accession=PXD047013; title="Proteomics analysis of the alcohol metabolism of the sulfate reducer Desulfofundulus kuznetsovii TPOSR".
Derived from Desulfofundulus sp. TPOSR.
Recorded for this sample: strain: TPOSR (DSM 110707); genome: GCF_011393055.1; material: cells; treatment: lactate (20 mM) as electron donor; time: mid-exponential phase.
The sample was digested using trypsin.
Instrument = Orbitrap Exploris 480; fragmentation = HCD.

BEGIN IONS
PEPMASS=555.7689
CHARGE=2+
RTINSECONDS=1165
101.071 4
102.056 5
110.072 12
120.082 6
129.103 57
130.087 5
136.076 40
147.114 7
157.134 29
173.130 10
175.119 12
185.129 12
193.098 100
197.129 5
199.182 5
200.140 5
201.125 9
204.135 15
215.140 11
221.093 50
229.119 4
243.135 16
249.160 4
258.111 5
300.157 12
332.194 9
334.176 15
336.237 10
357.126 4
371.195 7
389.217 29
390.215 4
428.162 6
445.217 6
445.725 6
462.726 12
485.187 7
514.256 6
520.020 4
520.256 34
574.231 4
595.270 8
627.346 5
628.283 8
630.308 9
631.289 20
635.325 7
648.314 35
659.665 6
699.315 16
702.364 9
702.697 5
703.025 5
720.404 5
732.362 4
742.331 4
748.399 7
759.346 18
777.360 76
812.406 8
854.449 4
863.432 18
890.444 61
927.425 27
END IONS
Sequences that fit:
#1 GYLEQMGGAKG (99%)
Mods: none | Mass error: +5.1 ppm | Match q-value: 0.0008 | From protein: N5-carboxyaminoimidazole ribonucleotide mutase (purE, A0A1M6IVV6) | Residues: 167-177 | Cleavage: one end was not made by the enzyme
Identified fragments:
193.098,a2
777.360,y8
890.444,y9
221.093,b2
136.076,immonium Y
648.314,y7
520.256,y6
389.217,y5
631.289,y7-NH3
759.346,y8-H2O
243.135,int. LE
204.135,y2
334.176,b3
215.140,int. LE-CO
332.194,y4
371.195,int. LEQ
445.725,y9++
200.140,int. AK
102.056,immonium E
258.111,int. EQ
101.071,immonium Q